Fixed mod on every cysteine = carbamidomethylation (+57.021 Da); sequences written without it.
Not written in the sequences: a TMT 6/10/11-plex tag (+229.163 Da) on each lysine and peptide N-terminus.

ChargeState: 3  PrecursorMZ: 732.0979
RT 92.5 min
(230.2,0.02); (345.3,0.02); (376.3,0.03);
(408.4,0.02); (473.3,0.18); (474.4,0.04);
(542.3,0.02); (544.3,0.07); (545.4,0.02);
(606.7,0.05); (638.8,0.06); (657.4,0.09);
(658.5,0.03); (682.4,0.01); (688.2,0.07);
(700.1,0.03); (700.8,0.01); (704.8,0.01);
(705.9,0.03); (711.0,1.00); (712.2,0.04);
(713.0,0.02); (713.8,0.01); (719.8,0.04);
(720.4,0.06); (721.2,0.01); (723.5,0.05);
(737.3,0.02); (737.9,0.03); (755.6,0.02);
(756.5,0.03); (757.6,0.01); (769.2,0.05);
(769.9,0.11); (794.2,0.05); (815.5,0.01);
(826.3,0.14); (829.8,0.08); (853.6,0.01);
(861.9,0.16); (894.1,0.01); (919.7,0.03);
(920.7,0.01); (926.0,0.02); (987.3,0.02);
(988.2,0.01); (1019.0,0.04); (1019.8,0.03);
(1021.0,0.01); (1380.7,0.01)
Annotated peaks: 376.3: y1 +K | 473.3: y2 +P | 544.3: y3 +A | 657.4: y4 +I | 756.5: y5 +V | 919.7: y6 +Y | 815.5: b3 +DLK | 638.8: b7(2+) | 719.8: b8(2+) +Y | 769.9: b9(2+) +V | 826.3: b10(2+) +I | 861.9: b11(2+) +A | 711.0: b8-H2O(2+) | 474.4: y2 isotope | 545.4: y3 isotope | 658.5: y4 isotope | 757.6: y5 isotope | 920.7: y6 isotope
Potential peptides:
1. DLKPSM[Oxidation]EYVIAPK - 0.99
Calculated mass: 2193.2688 Da | Mass error: +1.4 ppm | Bonds covered: 7 of 12 | Protein match: Nodal modulator 3 (PAPYR_3891, A0ABQ8UQM5) | Position in protein: 964-976 | Organism: Paratrimastix pyriformis | Residues whose order the peaks leave open: D1-K3, P4-E7

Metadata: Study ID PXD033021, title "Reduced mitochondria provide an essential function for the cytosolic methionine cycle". This sample is of Paratrimastix pyriformis origin. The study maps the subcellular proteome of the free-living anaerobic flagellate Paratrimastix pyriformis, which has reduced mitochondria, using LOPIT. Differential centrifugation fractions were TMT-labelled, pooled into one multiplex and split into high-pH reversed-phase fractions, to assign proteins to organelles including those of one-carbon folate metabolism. The sample: material: cells; tmt channels: differential centrifugation subcellular fractions (LOPIT). Protease for the digest: trypsin. Spectra were acquired by CID fragmentation; the instrument was Orbitrap Fusion. Expect fragment mass errors of up to 0.5 m/z.